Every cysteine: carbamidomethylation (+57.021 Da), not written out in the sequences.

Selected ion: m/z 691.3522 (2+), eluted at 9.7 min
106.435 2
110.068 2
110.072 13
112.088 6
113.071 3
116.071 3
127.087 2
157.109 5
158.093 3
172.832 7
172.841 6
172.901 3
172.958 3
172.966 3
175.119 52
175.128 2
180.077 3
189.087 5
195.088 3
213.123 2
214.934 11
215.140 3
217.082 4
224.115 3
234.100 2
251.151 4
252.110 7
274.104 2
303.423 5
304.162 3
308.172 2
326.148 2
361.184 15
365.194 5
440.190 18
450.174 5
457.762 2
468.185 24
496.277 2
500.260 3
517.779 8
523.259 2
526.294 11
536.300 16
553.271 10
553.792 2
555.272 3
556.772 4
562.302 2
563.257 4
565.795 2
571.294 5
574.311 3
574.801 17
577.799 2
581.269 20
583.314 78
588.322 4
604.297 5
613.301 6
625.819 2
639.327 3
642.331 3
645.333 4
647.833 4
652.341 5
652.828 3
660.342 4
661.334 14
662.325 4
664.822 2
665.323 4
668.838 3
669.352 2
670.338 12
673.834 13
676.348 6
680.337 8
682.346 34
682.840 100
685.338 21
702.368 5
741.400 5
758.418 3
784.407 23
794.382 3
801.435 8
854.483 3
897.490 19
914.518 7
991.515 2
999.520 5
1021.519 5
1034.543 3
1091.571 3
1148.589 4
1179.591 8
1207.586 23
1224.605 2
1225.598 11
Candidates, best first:
1. SEGGHLVNARGER (99%)
Monoisotopic mass: 1380.6858 Da
Mass error: +2.9 ppm
Bond coverage: 11 of 12
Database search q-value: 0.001
From protein: Succinate dehydrogenase/fumarate reductase, flavoprotein subunit or L-aspartate oxidase (sdhA or nadB, A0A0S4KN65)
Location: 334-346
Organism: Candidatus Nitrospira
Neutral mass: 1380.690 Da
Order not fixed by the main ion series: A9-R10
Fragment matches:
ion	m/z
imm(H)	110.072
imm(R-17)	112.088
y1-18	157.109
y1-17	158.093
y1	175.119
a2	189.087
int GH	195.088
b2	217.082
int HL	251.151
int GGH	252.110
b3	274.104
y2	304.162
int GHL	308.172
y3	361.184
int GGHL	365.194
a5	440.190
b5-18	450.174
y8^2+	457.762
b5	468.185
y4-17	500.260
y9-17^2+	517.779
y9^2+	526.294
a6	553.271
b6-18	563.257
y5-17	571.294
y11-18^2+	574.311
y11-17^2+	574.801
b6	581.269
y11^2+	583.314
y5	588.322
b12^2+	604.297
y12-17^2+	639.327
y12^2+	647.833
a7	652.341
b7-18	662.325
b7	680.337
parent-18^2+	682.346
parent-17^2+	682.840
y6-17	685.338
y6	702.368
y7-17	784.407
b8	794.382
y7	801.435
y8-17	897.490
y8	914.518
b10	1021.519
y9-17	1034.543
y10-17	1091.571
y11-17	1148.589
a12	1179.591
b12	1207.586

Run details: The sample was prepared from Candidatus Nitrospira inopinata. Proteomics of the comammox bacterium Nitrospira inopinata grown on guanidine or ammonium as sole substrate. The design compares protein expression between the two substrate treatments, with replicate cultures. Cells lysed in urea/thiourea, reduced with DTT, alkylated with iodoacetamide, trypsin digested, desalted on C18 ZipTips; nanoLC-MS on Q Exactive HF, Orbitrap MS 350-1550 m/z at 120,000 resolution. Digestion of the proteins employed trypsin. The instrument was Q Exactive HF, and the fragmentation method was HCD.